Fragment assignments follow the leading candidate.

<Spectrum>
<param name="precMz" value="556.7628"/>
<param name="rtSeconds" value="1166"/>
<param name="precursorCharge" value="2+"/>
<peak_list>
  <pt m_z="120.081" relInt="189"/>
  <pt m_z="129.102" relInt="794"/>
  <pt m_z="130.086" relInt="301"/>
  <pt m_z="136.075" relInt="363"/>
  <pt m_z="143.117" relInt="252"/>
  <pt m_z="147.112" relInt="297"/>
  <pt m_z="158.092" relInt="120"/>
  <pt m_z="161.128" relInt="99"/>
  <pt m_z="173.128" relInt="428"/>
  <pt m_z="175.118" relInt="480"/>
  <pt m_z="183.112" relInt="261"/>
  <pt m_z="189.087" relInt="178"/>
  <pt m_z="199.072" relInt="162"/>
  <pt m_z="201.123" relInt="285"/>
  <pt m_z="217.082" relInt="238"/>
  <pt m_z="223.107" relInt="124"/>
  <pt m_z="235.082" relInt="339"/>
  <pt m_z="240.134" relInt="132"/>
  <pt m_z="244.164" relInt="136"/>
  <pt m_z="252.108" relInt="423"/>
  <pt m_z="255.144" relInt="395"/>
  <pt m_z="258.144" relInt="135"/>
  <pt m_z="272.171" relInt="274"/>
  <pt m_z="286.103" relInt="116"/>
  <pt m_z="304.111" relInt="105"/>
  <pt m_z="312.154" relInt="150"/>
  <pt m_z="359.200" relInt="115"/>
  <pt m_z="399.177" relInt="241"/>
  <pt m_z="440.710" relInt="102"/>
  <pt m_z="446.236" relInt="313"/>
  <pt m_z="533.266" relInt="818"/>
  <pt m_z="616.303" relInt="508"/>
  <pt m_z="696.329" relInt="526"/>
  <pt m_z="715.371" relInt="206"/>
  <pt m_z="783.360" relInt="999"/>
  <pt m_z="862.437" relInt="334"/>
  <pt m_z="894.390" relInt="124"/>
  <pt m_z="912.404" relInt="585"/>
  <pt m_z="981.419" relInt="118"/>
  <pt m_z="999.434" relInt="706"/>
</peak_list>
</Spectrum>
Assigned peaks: 783.360 = y7, 533.266 = y5, 999.434 = y9, 912.404 = y8, 696.329 = y6, 175.118 = y1, 173.128 = a2, 255.144 = y2-NH3, 136.075 = Imm-Y, 446.236 = y4, 201.123 = b2, 272.171 = y2, 183.112 = b2-H2O, 217.082 = SE internal, 189.087 = SE-CO internal, 199.072 = SE-H2O internal, 312.154 = b3-H2O, 894.390 = y8-H2O, 158.092 = y1-NH3, 981.419 = y9-H2O, 286.103 = SES-H2O internal, 359.200 = y3, 304.111 = SES internal
Assignment: LSESYSSSPR
Certainty: high
Theoretical neutral mass: 1111.5146 Da; Error: -3.2 ppm; Backbone bonds with an ion: 9 of 9; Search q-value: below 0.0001; Organism: Mus musculus

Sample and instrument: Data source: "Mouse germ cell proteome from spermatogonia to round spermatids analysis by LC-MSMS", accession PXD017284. The origin of the sample is Mus musculus. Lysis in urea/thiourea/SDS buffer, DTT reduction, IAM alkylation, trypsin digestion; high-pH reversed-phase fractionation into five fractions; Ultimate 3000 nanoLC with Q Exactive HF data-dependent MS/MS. Sample conditions: material: male germ cells; fraction: fraction 1. Proteins were digested with trypsin. Spectra were acquired by HCD fragmentation; the instrument was Q Exactive HF.